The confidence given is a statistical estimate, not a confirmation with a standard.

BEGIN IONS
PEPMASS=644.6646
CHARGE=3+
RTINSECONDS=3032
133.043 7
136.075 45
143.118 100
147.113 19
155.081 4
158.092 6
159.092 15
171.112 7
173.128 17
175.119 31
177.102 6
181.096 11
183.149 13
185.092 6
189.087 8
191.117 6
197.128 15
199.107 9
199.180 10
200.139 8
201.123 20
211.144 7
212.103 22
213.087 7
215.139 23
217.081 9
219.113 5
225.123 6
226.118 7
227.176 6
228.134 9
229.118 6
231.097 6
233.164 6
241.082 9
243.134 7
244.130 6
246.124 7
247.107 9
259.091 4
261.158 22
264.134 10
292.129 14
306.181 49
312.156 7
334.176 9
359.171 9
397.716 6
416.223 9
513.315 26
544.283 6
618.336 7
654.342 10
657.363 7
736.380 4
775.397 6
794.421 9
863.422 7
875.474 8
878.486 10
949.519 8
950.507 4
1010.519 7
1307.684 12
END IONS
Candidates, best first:
1. [Carbamidomethyl]-LYQYPNFAGPHAALANK [0.40]
Peak assignments:
  147.113 y1
  261.158 y2
  878.486 y9
  949.519 y10
  1307.684 y13
  654.342 y13²⁺
  171.112 b1
  334.176 b2
  244.130 y2-NH3
  143.118 a1
  306.181 a2
  226.118 internal-AGP
  359.171 internal-PNF
  136.075 Y immonium

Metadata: The sample is from Homo sapiens. Experimental condition: strain: UM-UC-3; material: cultured cells; genotype: empty vector control; health: urothelial carcinoma; medium: DMEM GlutaMAX with 10% fetal calf serum. Proteolytic enzyme: trypsin. Instrument: Q Exactive; fragmentation: HCD.